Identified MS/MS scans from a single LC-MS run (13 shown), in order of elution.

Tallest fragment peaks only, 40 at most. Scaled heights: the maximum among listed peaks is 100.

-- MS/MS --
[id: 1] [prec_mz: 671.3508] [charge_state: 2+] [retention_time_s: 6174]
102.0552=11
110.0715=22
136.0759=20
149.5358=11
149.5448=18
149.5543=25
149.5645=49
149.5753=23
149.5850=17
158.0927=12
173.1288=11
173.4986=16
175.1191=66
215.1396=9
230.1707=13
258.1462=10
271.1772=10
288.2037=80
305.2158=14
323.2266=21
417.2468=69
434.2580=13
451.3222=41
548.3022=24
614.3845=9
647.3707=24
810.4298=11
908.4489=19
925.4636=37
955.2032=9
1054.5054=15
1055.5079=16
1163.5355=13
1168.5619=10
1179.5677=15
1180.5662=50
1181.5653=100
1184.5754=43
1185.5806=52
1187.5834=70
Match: [TMTpro]-ENVYDELR (confident)
PTMs: a TMTpro tag on the N-terminus | Mass error: -2.0 ppm | Intensity explained: 40% | Observed mass: 1340.687 Da | Order not shown by the fragments: none
Annotated peaks: 102.0552 [immonium E] | 136.0759 [immonium Y] | 158.0927 [y1-NH3] | 175.1191 [y1] | 271.1772 [y2-NH3] | 288.2037 [y2] | 305.2158 [whole tag] | 417.2468 [y3] | 434.2580 [b1] | 548.3022 [b2] | 647.3707 [b3] | 810.4298 [b4] | 908.4489 [y7] | 925.4636 [b5] | 1054.5054 [b6] | 1055.5079 [b6+i]

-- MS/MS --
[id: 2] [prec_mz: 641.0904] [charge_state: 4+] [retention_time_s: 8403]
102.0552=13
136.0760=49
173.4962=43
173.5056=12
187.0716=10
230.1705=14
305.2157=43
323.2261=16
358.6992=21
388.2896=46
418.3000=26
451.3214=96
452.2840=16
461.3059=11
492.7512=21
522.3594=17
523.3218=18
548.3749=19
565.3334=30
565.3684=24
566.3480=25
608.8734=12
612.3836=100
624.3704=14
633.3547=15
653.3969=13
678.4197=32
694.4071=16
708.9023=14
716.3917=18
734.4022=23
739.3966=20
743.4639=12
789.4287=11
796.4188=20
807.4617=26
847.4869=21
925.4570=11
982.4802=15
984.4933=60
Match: [TMTpro]-FATDGEGYK[TMTpro]PC[Carbamidomethyl]DPQVIR (confident)
PTMs: a TMTpro tag on the N-terminus, a TMTpro tag on K9 and carbamidomethylation on C11 | Mass error: +3.3 ppm | Intensity explained: 43% | Observed mass: 2560.332 Da | Order not shown by the fragments: P10-D12, P13-R17
Annotated peaks: 102.0552 [immonium E] | 136.0760 [immonium Y] | 305.2157 [whole tag] | 452.2840 [b1] | 492.7512 [y8(2+)] | 523.3218 [b2] | 612.3836 [y5] | 624.3704 [b3] | 653.3969 [int. GYK[TMTpro]] | 708.9023 [y9(2+)] | 739.3966 [b4] | 789.4287 [b9(2+)] | 796.4188 [b5] | 925.4570 [b6] | 982.4802 [b7] | 984.4933 [y8]

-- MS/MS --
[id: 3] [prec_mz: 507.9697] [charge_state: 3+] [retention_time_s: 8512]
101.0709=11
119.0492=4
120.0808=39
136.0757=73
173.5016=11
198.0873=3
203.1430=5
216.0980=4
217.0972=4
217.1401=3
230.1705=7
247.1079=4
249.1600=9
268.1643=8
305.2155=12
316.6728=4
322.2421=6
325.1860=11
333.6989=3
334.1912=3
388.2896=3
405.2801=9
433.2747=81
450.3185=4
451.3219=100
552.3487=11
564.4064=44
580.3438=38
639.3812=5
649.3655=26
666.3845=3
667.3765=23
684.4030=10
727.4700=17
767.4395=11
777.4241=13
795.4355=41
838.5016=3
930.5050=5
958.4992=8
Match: [TMTpro]-QFSQYIK[TMTpro] (confident)
PTMs: a TMTpro tag on the N-terminus and a TMTpro tag on K7 | Mass error: +1.6 ppm | Intensity explained: 85% | Observed mass: 1520.887 Da | Order not shown by the fragments: none
Annotated peaks: 101.0709 [immonium Q] | 120.0808 [immonium F] | 136.0757 [immonium Y] | 198.0873 [int. SQ-H2O] | 216.0980 [int. SQ] | 305.2155 [whole tag] | 405.2801 [a1] | 433.2747 [b1] | 451.3219 [y1] | 552.3487 [a2] | 564.4064 [y2] | 580.3438 [b2] | 639.3812 [a3] | 649.3655 [b3-H2O] | 667.3765 [b3] | 727.4700 [y3] | 767.4395 [a4] | 777.4241 [b4-H2O] | 795.4355 [b4] | 838.5016 [y4-NH3] | 930.5050 [a5] | 958.4992 [b5]

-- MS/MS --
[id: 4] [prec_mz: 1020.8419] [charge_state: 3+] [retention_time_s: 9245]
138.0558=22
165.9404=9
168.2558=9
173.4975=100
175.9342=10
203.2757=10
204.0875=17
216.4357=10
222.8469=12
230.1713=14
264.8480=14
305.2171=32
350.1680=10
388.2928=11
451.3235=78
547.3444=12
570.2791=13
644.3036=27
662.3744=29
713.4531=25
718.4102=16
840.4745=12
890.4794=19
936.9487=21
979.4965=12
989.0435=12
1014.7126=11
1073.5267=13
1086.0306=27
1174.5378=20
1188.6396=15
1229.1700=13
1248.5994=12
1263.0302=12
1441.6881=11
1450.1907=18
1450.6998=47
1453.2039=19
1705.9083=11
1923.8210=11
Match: [TMTpro]-IEDIDNEDRENPQLC[Carbamidomethyl]SDYVK[TMTpro] (probable)
PTMs: a TMTpro tag on the N-terminus, carbamidomethylation on C15 and a TMTpro tag on K20 | Mass error: +1.2 ppm | Intensity explained: 38% | Observed mass: 3059.504 Da | Order not shown by the fragments: I1-E2, I4-D5, N6-D8, R9-Q13, L14-C15, S16-D17, Y18-V19
Annotated peaks: 305.2171 [whole tag] | 451.3235 [y1] | 547.3444 [b2] | 662.3744 [b3] | 713.4531 [y3] | 890.4794 [b5] | 936.9487 [b13(2+)] | 1073.5267 [b15(2+)] | 1086.0306 [y15(2+)] | 1174.5378 [b17(2+)] | 1188.6396 [y7] | 1248.5994 [b8]

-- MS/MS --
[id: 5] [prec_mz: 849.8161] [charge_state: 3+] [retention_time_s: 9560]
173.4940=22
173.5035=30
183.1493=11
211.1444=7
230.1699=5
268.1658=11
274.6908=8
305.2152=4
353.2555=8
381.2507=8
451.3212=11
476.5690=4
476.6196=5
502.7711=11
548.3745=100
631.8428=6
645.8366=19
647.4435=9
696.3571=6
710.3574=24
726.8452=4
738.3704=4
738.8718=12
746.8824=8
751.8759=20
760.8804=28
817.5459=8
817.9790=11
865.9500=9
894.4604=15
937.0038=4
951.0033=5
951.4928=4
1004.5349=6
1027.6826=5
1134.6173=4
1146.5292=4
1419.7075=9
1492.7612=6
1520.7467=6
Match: [TMTpro]-RLEGEDSAQETPIGLVPK[TMTpro] (confident)
PTMs: a TMTpro tag on the N-terminus and a TMTpro tag on K18 | Mass error: +2.5 ppm | Intensity explained: 70% | Observed mass: 2546.426 Da | Order not shown by the fragments: R1-D6, S7-Q9, P12-I13
Annotated peaks: 183.1493 [int. PI-CO] | 211.1444 [int. PI] | 268.1658 [int. PIG] | 274.6908 [y2(2+)] | 305.2152 [whole tag] | 381.2507 [int. PIGL] | 451.3212 [y1] | 502.7711 [b6(2+)] | 548.3745 [y2] | 645.8366 [b9(2+)] | 647.4435 [y3] | 710.3574 [b10(2+)] | 751.8759 [b11-H2O(2+)] | 760.8804 [b11(2+)] | 817.5459 [y5] | 865.9500 [b13(2+)] | 894.4604 [b14(2+)] | 951.0033 [b15(2+)] | 1004.5349 [b6] | 1027.6826 [y7] | 1419.7075 [b10] | 1492.7612 [a11] | 1520.7467 [b11]

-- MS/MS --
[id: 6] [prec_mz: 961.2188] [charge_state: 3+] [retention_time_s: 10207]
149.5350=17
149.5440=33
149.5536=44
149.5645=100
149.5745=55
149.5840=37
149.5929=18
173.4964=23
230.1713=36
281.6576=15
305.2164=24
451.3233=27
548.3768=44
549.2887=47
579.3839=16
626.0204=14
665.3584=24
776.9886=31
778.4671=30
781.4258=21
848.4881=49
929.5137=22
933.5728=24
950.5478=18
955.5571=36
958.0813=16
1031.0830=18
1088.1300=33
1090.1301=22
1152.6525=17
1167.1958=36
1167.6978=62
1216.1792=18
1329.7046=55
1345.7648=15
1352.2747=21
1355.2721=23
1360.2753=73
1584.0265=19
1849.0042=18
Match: [TMTpro]-EDLRLPEGDLGK[TMTpro]EIEQK[TMTpro] (probable)
PTMs: a TMTpro tag on the N-terminus, a TMTpro tag on K12 and a TMTpro tag on K17 | Mass error: -1.1 ppm | Intensity explained: 35% | Observed mass: 2880.635 Da | Order not shown by the fragments: E1-D2, L3-D9, L10-K12, I14-E15
Annotated peaks: 305.2164 [whole tag] | 451.3233 [y1] | 549.2887 [b2] | 579.3839 [y2] | 665.3584 [b9(2+)] | 776.9886 [y8(2+)] | 778.4671 [y15(3+)] | 950.5478 [y5] | 955.5571 [precursor-NH3(3+)] | 1031.0830 [b13(2+)] | 1167.1958 [y15(2+)] | 1167.6978 [y15(2+)+i] | 1216.1792 [b16(2+)] | 1329.7046 [b9]

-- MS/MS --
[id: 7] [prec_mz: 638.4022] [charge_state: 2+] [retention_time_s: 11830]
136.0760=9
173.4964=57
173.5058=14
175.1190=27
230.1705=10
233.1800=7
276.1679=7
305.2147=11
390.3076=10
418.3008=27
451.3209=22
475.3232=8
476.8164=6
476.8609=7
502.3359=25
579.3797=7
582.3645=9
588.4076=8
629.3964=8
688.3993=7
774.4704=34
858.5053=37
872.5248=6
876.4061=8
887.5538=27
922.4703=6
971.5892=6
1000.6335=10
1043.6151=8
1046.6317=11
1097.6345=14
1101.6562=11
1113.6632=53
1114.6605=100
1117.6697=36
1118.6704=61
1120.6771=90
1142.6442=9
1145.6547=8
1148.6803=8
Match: [TMTpro]-IGIGELITR (confident)
PTMs: a TMTpro tag on the N-terminus | Mass error: +1.2 ppm | Intensity explained: 29% | Observed mass: 1274.790 Da | Order not shown by the fragments: G4-E5
Annotated peaks: 175.1190 [y1] | 276.1679 [y2] | 305.2147 [whole tag] | 390.3076 [a1] | 418.3008 [b1] | 475.3232 [b2] | 502.3359 [y4] | 588.4076 [b3] | 629.3964 [precursor-H2O(2+)] | 688.3993 [y6] | 774.4704 [b5] | 858.5053 [y8] | 887.5538 [b6] | 1000.6335 [b7]

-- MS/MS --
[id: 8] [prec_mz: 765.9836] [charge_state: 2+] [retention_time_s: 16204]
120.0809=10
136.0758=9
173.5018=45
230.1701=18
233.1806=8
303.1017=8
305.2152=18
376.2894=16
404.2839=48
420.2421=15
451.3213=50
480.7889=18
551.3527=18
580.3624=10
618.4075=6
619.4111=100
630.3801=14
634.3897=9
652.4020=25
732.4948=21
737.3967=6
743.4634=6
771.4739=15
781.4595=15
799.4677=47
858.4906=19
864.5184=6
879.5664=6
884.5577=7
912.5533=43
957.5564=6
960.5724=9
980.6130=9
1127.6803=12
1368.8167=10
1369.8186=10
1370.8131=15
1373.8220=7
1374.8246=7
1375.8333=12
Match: [TMTpro]-VFTFLPAK[TMTpro] (confident)
PTMs: a TMTpro tag on the N-terminus and a TMTpro tag on K8 | Mass error: +3.9 ppm | Intensity explained: 64% | Observed mass: 1529.953 Da | Order not shown by the fragments: P6-A7
Annotated peaks: 120.0809 [immonium F] | 305.2152 [whole tag] | 376.2894 [a1] | 404.2839 [b1] | 451.3213 [y1] | 551.3527 [b2] | 619.4111 [y3] | 634.3897 [b3-H2O] | 652.4020 [b3] | 732.4948 [y4] | 771.4739 [a4] | 781.4595 [b4-H2O] | 799.4677 [b4] | 879.5664 [y5] | 884.5577 [a5] | 912.5533 [b5] | 980.6130 [y6] | 1127.6803 [y7]

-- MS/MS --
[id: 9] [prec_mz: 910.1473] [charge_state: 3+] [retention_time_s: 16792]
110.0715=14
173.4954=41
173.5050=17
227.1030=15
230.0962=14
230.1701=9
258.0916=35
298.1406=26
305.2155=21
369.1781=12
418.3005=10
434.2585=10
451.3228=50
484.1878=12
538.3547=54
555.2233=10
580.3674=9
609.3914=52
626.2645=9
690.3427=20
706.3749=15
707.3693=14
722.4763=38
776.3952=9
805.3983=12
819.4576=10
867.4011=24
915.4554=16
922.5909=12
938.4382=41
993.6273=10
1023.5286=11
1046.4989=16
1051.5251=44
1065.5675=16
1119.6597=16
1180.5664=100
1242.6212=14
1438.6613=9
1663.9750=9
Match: [TMTpro]-ADYFNMPVHMVPTELVEK[TMTpro] (probable)
PTMs: a TMTpro tag on the N-terminus and a TMTpro tag on K18 | Mass error: -2.2 ppm | Intensity explained: 21% | Observed mass: 2727.420 Da | Order not shown by the fragments: A1-N5, P7-V8, M10-V11, P12-V16
Annotated peaks: 110.0715 [immonium H] | 305.2155 [whole tag] | 451.3228 [y1] | 580.3674 [y2] | 690.3427 [b9(2+)] | 805.3983 [b11(2+)] | 915.4554 [b5] | 1046.4989 [b6] | 1119.6597 [y7] | 1242.6212 [b8]
Likely co-fragmented peptide: [TMTpro]-ESWC[Carbamidomethyl]AIEPC[Carbamidomethyl]PEAASLLASK[TMTpro] (3+, m/z 909.80): 538.3547 [y2] | 609.3914 [y3] | 707.3693 [b3] | 722.4763 [y4] | 867.4011 [b4] | 922.5909 [y6] | 938.4382 [b5] | 993.6273 [y7] | 1051.5251 [b6] | 1180.5664 [b7]

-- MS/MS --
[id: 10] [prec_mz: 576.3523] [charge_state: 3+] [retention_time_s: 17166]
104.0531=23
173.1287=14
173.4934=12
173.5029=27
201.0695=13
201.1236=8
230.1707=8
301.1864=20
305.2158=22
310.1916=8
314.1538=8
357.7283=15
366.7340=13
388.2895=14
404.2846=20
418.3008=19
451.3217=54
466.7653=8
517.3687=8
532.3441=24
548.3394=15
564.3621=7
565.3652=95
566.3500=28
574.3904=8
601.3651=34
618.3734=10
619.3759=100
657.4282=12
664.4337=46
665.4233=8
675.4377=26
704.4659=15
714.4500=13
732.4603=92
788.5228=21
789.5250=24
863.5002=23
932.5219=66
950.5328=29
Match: [TMTpro]-LNSLMSLVNK[TMTpro] (confident)
PTMs: a TMTpro tag on the N-terminus and a TMTpro tag on K10 | Mass error: +2.5 ppm | Intensity explained: 69% | Observed mass: 1726.035 Da | Order not shown by the fragments: none
Annotated peaks: 104.0531 [immonium M] | 173.1287 [int. SL-CO] | 201.1236 [int. SL] | 305.2158 [whole tag] | 418.3008 [b1] | 451.3217 [y1] | 532.3441 [b2] | 548.3394 [y2-NH3] | 565.3652 [y2] | 601.3651 [b3-H2O] | 619.3759 [b3] | 664.4337 [y3] | 704.4659 [a4] | 714.4500 [b4-H2O] | 732.4603 [b4] | 863.5002 [b5] | 932.5219 [b6-H2O] | 950.5328 [b6]

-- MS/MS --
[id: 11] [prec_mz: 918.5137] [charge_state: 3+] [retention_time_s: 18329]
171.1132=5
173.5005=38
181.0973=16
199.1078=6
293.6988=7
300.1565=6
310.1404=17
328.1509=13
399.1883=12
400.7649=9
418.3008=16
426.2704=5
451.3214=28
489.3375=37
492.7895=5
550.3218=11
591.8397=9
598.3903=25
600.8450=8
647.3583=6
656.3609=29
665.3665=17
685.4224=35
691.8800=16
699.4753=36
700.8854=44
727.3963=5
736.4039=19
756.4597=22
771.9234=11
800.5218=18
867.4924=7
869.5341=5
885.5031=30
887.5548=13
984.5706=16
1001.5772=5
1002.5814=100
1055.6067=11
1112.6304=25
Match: [TMTpro]-LAPITSDPTEAAAVGAVEASFK[TMTpro] (confident)
PTMs: a TMTpro tag on the N-terminus and a TMTpro tag on K22 | Mass error: +1.8 ppm | Intensity explained: 67% | Observed mass: 2752.519 Da | Order not shown by the fragments: P3-I4, P8-V14
Annotated peaks: 171.1132 [int. AV] | 181.0973 [int. PT-H2O] | 199.1078 [int. PT] | 300.1565 [int. AVE] | 310.1404 [int. PTE-H2O] | 328.1509 [int. PTE] | 399.1883 [int. PTEA] | 418.3008 [b1] | 451.3214 [y1] | 489.3375 [b2] | 492.7895 [y6(2+)] | 598.3903 [y2] | 685.4224 [y3] | 699.4753 [b4] | 756.4597 [y4] | 800.5218 [b5] | 867.4924 [y5-H2O] | 885.5031 [y5] | 887.5548 [b6] | 984.5706 [y6] | 1002.5814 [b7] | 1055.6067 [y7] | 1112.6304 [y8]

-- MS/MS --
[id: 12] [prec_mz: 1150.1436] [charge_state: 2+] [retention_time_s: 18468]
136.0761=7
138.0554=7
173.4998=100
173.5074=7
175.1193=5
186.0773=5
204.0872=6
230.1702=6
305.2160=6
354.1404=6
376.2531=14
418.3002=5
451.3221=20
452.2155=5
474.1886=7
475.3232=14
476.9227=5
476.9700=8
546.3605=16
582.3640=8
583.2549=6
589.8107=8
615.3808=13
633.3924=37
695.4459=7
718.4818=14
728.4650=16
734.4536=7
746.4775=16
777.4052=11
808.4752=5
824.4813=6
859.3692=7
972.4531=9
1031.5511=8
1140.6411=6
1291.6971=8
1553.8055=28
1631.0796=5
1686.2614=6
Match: [TMTpro]-AVASLPPEQMFELMK[TMTpro] (confident)
PTMs: a TMTpro tag on the N-terminus and a TMTpro tag on K15 | Mass error: +4.9 ppm | Intensity explained: 48% | Observed mass: 2298.273 Da | Order not shown by the fragments: P6-E12
Annotated peaks: 305.2160 [whole tag] | 376.2531 [b1] | 451.3221 [y1] | 452.2155 [int. PPEQ] | 475.3232 [b2] | 546.3605 [b3] | 582.3640 [y2] | 583.2549 [int. PPEQM] | 615.3808 [b4-H2O] | 633.3924 [b4] | 695.4459 [y3] | 718.4818 [a5] | 728.4650 [b5-H2O] | 746.4775 [b5] | 777.4052 [y10(2+)] | 1553.8055 [y10]

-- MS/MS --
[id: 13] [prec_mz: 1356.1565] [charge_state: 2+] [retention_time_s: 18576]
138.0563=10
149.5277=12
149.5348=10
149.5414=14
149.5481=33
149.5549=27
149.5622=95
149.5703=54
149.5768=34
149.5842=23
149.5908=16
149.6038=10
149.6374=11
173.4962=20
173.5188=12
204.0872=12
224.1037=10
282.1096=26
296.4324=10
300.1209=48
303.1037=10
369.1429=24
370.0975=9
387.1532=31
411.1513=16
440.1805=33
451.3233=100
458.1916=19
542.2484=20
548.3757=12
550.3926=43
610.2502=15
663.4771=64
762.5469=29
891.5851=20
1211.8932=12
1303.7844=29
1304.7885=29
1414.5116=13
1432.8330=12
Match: [Acetyl]-MEPSDSASTAMEEPDSLEVLVK[TMTpro] (probable)
PTMs: acetylation on the N-terminus and a TMTpro tag on K22 | Mass error: +3.5 ppm | Intensity explained: 47% | Observed mass: 2710.298 Da | Order not shown by the fragments: M1-E2, P3-E12, P14-L17
Annotated peaks: 282.1096 [int. PSD-H2O] | 300.1209 [int. PSD] | 303.1037 [b2] | 387.1532 [int. PSDS] | 451.3233 [y1] | 458.1916 [int. PSDSA] | 542.2484 [int. PDSLE] | 550.3926 [y2] | 663.4771 [y3] | 762.5469 [y4] | 891.5851 [y5] | 1303.7844 [y9] | 1304.7885 [y9+i] | 1432.8330 [y10]

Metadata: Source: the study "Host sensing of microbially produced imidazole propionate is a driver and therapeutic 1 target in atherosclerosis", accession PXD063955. This sample is of Mus musculus origin. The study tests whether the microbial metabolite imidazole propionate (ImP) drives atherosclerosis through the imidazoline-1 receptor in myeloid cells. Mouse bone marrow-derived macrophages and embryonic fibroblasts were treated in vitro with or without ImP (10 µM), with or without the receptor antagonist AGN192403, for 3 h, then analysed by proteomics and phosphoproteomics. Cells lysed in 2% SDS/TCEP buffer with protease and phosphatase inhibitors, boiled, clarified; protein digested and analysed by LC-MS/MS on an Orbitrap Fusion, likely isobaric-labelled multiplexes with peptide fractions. Protein cleavage by trypsin. Mass spectrometer: Orbitrap Fusion. Fragmentation method: HCD.